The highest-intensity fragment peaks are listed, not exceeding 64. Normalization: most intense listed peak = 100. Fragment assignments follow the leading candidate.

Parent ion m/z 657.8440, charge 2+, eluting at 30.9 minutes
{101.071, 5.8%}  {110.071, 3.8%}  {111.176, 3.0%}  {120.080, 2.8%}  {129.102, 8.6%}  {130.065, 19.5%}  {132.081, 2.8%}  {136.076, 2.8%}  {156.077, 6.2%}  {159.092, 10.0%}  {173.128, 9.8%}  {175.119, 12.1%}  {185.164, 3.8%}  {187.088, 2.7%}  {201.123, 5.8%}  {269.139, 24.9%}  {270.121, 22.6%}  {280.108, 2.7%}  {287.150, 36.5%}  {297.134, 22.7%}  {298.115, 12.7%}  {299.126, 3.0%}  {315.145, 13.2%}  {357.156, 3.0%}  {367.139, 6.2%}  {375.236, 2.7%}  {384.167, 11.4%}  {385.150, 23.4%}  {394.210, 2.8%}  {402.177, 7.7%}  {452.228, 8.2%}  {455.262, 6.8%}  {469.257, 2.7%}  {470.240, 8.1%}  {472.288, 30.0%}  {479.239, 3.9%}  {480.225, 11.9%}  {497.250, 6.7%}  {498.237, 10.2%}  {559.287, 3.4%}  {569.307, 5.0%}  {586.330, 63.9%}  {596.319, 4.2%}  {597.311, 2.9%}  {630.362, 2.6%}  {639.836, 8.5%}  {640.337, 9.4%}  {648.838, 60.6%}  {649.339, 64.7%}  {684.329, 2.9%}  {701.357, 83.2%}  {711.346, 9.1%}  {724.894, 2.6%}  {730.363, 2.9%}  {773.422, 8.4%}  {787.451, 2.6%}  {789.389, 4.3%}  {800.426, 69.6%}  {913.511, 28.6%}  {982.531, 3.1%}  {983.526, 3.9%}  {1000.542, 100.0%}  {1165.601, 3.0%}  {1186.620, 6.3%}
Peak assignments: y1 at 175.119; y3 at 375.236; y4 at 472.288; y5 at 586.330; y6 at 701.357; y7 at 800.426; y8 at 913.511; y9 at 1000.542; y10 at 1186.620; b2 at 315.145; b3 at 402.177; y4-NH3 at 455.262; y5-NH3 at 569.307; y6-NH3 at 684.329; y9-H2O at 982.531; b2-H2O at 297.134; b2-NH3 at 298.115; b3-H2O at 384.167; b3-NH3 at 385.150; b4-H2O at 497.250; b4-NH3 at 498.237; b5-H2O at 596.319; b6-H2O at 711.346; a1 at 101.071; a2 at 287.150; precursor-H2O++ at 648.838; internal SL-CO at 173.128; internal SL at 201.123; immonium W at 159.092; precursor-H2O++ M+1 at 649.339
Proposed sequence: QWSLVDNPSLR, very high, 99%
Molecular formula: C58H91N17O18
Theoretical neutral mass: 1313.6728 Da
Cleavages seen: 9 of 10

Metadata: The sample material stems from Akkermansia muciniphila ATCC BAA-835. Conditions of this sample: strain: MucT (ATCC BAA-835); material: cells; medium: basal medium; treatment: vehicle control; time: 21 h. The sample was digested using trypsin. For these measurements the instrument was Orbitrap Exploris 480 and fragmentation was done by HCD.